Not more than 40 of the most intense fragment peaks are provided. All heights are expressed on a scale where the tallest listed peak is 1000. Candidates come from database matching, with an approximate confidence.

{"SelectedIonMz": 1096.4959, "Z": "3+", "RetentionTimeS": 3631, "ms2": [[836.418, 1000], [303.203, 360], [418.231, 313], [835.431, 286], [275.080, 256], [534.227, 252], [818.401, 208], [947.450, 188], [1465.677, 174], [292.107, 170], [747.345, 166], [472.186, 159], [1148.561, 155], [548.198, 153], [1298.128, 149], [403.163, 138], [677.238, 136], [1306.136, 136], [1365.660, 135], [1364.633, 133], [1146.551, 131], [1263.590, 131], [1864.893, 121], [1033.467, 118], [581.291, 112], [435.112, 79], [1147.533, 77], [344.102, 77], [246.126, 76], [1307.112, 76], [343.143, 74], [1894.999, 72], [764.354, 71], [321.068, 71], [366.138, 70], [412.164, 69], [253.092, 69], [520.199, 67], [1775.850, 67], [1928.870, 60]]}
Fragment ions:
ion	m/z
b_3	275.080
y_3	303.203
internal C[Carbamidomethyl]C[Carbamidomethyl]	321.068
internal C[Carbamidomethyl]LE	403.163
y_4	418.231
b_4	435.112
internal PVC[Carbamidomethyl]D	472.186
a_5	520.199
b_5	548.198
y_5	581.291
b_6	677.238
internal PVC[Carbamidomethyl]DFK	747.345
y_8-H2O	818.401
y_8	836.418
y_9-NH3	947.450
y_12	1263.590
y_24 2+	1306.136
y_13	1364.633
y_14	1465.677
y_18	1864.893
Suggested sequence: GGC[Carbamidomethyl]C[Carbamidomethyl]LEPVC[Carbamidomethyl]DFKGTQLTTNGQQPGTYN[Deamidated]GVK
Match confidence: 90%
Modifications: carbamidomethylation on C3, carbamidomethylation on C4, carbamidomethylation on C9 and deamidation on N27; Bonds covered: 12 of 29; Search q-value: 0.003; Measured neutral mass: 3286.466 Da

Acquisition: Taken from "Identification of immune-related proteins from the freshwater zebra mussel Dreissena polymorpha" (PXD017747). The sample derives from Dreissena polymorpha. The protease here was trypsin. Instrument used: Q Exactive HF.